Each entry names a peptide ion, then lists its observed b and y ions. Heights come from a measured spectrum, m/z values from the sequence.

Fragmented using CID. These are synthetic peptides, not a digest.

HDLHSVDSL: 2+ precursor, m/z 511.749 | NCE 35
1. 219.134/118 y2
2. 252.122/21 b4(2+)
3. 253.093/75 b2
4. 295.638/75 b5(2+)
5. 334.161/65 y3
6. 345.172/75 b6(2+)
7. 366.177/32 b3
8. 402.685/1000 b7(2+)
9. 433.229/21 y4
10. 446.201/957 b8(2+)
11. 503.236/559 b4
12. 520.261/11 y5
13. 590.268/86 b5
14. 657.320/21 y6
15. 689.337/215 b6
16. 770.404/54 y7
17. 804.363/194 b7
18. 885.431/65 y8
19. 891.396/32 b8

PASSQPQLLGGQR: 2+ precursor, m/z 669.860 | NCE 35
1. 256.129/40 b3
2. 303.178/10 y2
3. 343.161/20 b4
4. 360.199/50 y3
5. 417.220/180 y4
6. 434.754/60 y8(2+)
7. 471.220/150 b5
8. 530.305/90 y5
9. 585.815/20 y11(2+)
10. 621.333/10 y12(2+)
11. 643.389/60 y6
12. 696.331/10 b7
13. 771.447/20 y7
14. 809.415/30 b8
15. 868.500/1000 y8
16. 922.499/70 b9
17. 979.521/20 b10
18. 996.559/70 y9
19. 1083.591/60 y10
20. 1164.601/10 b12
21. 1170.623/90 y11
22. 1241.660/10 y12

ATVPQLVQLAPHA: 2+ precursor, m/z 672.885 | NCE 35
1. 227.114/30 y2
2. 324.167/80 y3
3. 395.204/100 y4
4. 497.272/10 b5
5. 508.288/40 y5
6. 537.309/1000 y10(2+)
7. 586.843/80 y11(2+)
8. 610.356/30 b6
9. 628.362/30 b12(2+)
10. 636.346/80 y6
11. 637.367/30 y12(2+)
12. 709.424/20 b7
13. 735.415/50 y7
14. 837.483/20 b8
15. 848.499/30 y8
16. 950.567/80 b9
17. 1021.604/50 b10
18. 1073.610/120 y10

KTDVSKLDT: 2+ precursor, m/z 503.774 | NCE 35
1. 230.150/89 b2
2. 235.092/107 y2
3. 282.155/36 y5(2+)
4. 330.190/89 b6(2+)
5. 345.177/179 b3
6. 348.177/54 y3
7. 386.732/71 b7(2+)
8. 439.727/54 y8(2+)
9. 444.245/1000 b4
10. 476.271/107 y4
11. 563.304/161 y5
12. 659.372/125 b6
13. 662.372/268 y6
14. 772.456/125 b7
15. 777.399/322 y7
16. 878.447/696 y8